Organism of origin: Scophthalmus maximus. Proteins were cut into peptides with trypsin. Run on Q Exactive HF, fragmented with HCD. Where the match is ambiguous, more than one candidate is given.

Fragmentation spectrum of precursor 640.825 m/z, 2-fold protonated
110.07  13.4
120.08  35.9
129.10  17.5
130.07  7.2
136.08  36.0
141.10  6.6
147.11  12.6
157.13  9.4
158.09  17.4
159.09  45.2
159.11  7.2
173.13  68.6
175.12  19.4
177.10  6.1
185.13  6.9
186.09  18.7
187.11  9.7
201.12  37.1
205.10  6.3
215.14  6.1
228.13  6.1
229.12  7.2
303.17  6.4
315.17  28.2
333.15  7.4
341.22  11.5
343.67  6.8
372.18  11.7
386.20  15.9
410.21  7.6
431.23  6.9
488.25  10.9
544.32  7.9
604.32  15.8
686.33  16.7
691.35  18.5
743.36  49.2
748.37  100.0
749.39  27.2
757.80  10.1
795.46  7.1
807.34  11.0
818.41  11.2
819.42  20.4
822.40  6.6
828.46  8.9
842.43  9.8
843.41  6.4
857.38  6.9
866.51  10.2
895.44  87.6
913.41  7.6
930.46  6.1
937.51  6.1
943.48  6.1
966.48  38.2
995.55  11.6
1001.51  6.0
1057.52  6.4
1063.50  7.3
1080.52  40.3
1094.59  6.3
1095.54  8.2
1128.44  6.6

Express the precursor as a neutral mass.
The value is 1279.635 Da, the product of (m/z − 1.00728) and 2.

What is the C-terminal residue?
The residue is arginine (R).

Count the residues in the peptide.
Length: 12 residues.

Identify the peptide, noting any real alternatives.
* SLNAFGSGWSVR, near certain

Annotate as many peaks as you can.
imm. F (120.08) | y1-17 (158.09) | imm. W (159.09) | internal-SV-28 (159.11) | a2 (173.13) | y1 (175.12) | internal-FG-28 (177.10) | internal-NA (186.09) | internal-SV (187.11) | b2 (201.12) | internal-FG (205.10) | internal-LN (228.13) | b3 (315.17) | internal-NAF (333.15) | b4 (386.20) | y5 (604.32) | y6 (691.35) | y7 (748.37) | y8 (895.44) | y9 (966.48) | y10-17 (1063.50) | y10 (1080.52)

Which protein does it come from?
V-type proton ATPase subunit a (SMAX5B_008603, A0A2U9CTP9), residues 542 to 553; it is shared, with other genes numbering 2.

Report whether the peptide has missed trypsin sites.
Missed sites: 0.

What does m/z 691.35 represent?
m/z 691.35 is y6: the last 6 residues (SGWSVR), charge 1+.

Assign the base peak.
Assignment for m/z 748.37: y7, i.e. the last 7 residues (GSGWSVR), charge 1+.